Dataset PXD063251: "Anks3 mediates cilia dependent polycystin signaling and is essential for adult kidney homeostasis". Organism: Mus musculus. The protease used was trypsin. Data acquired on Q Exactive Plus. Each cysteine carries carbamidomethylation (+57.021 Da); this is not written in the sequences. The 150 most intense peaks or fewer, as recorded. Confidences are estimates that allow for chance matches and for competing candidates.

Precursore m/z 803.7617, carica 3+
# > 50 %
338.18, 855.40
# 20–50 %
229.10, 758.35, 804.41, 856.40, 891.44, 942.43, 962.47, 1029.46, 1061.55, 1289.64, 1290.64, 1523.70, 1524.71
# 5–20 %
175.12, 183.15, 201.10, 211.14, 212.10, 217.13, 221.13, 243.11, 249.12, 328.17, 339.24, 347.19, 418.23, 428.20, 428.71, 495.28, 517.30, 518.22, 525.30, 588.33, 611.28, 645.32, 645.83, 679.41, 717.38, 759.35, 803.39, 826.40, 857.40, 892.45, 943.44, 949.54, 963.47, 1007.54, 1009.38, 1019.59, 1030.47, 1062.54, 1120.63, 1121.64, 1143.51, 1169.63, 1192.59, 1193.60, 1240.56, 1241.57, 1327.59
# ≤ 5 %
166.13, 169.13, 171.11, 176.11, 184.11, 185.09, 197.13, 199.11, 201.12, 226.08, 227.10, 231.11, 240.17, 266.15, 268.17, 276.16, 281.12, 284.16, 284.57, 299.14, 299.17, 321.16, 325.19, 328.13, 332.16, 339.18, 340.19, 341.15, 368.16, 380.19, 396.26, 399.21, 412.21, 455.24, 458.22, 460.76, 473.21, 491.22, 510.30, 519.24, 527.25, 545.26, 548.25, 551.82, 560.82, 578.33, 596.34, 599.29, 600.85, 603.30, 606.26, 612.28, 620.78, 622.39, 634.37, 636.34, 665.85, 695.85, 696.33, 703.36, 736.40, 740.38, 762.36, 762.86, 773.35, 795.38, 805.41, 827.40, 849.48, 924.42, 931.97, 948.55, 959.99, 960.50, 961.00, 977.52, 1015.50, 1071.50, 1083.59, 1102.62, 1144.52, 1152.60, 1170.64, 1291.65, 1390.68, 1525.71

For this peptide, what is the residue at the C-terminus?
Residue: lysine (K).

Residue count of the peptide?
24 amino acid residues.

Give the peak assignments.
| m/z | ion |
|---|---|
| 276.16 | y2 |
| 347.19 | y3 |
| 418.23 | y4 |
| 517.30 | y5 |
| 588.33 | y6 |
| 717.38 | y7 |
| 891.44 | y9 |
| 962.47 | y10 |
| 1061.55 | y11 |
| 1192.59 | y12 |
| 1289.64 | y13 |
| 645.32 | y13 2+ |
| 1390.68 | y14 |
| 695.85 | y14 2+ |
| 211.14 | b2 |
| 525.30 | b5 |
| 849.48 | b8 |
| 948.55 | b9 |
| 1019.59 | b10 |
| 510.30 | b10 2+ |
| 1120.63 | b11 |
| 560.82 | b11 2+ |
| 201.10 | y4-NH3 2+ |
| 1102.62 | b11-H2O |
| 551.82 | b11-H2O 2+ |
| 665.85 | b13-H2O 2+ |
| 183.15 | a2 |
| 299.17 | internal-QVA |
| 325.19 | internal-PVQ |
| 328.17 | internal-PMV |
| 399.21 | internal-PMVA |
| 412.21 | internal-PEGK |
| 596.34 | internal-PVQVAT |
| 963.47 | y10 isotope |
| 1062.54 | y11 isotope |
| 1290.64 | y13 isotope |
| 1291.65 | y13 2nd isotope |

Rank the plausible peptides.
LPEGKPVQVATPMVASSEAVAAEK (high)